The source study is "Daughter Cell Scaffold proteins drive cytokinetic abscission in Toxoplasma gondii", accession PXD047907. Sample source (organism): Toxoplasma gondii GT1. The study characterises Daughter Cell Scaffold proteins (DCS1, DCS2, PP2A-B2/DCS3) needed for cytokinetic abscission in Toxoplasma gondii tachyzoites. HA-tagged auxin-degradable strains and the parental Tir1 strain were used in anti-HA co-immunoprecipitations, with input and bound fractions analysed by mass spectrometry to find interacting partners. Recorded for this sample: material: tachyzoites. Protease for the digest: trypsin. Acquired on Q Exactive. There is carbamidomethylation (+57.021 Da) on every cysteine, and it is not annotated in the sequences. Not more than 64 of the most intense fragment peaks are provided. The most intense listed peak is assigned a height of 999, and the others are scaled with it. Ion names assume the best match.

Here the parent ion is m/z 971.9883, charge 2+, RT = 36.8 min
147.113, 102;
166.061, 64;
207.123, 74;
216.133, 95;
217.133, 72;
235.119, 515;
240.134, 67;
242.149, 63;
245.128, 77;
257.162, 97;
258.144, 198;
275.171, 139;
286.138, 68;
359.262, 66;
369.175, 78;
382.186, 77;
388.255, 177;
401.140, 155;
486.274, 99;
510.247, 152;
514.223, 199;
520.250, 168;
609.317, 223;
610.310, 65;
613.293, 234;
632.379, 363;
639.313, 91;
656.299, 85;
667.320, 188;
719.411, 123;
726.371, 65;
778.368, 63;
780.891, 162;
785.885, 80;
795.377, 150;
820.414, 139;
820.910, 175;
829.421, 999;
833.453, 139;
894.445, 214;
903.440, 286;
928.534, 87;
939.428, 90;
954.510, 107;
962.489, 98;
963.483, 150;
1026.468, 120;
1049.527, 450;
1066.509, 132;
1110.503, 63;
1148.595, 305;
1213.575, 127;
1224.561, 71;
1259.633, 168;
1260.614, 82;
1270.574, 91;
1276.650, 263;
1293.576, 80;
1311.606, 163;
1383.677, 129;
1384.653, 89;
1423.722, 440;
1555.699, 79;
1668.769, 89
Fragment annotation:
mz,ion
147.11,y_1
275.17,y_2
388.26,y_3
632.38,y_5
719.41,y_6
833.45,y_7
962.49,y_8
1049.53,y_9
1148.60,y_10
1276.65,y_11
1423.72,y_12
780.89,y_13 2+
829.42,y_14 2+
286.14,b_3
520.25,b_5
667.32,b_6
795.38,b_7
894.45,b_8
1110.50,b_10
1224.56,b_11
1311.61,b_12
656.30,b_12 2+
1555.70,b_14
778.37,b_14 2+
257.16,y_2-H2O
1259.63,y_11-NH3
820.41,y_14-H2O 2+
820.91,y_14-NH3 2+
1293.58,b_12-H2O
258.14,a_3
963.48,p-NH3 2+
207.12,int PH-CO
217.13,int PF-CO
235.12,int PH
242.15,int LQ
245.13,int PF
382.19,int PHF
486.27,int PFLQ
510.25,int PHFQ
609.32,int PHFQV
Shortlist:
1. IGDPHFQVSENSPFLQK - confident
Molecular formula: C88H131N23O27
Matched intensity: 73%
Cleavages seen: 13 of 16
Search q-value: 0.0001
Species: Toxoplasma gondii
Measured neutral mass: 1941.962 Da
Order taken from the database: I1-D3, P13-F14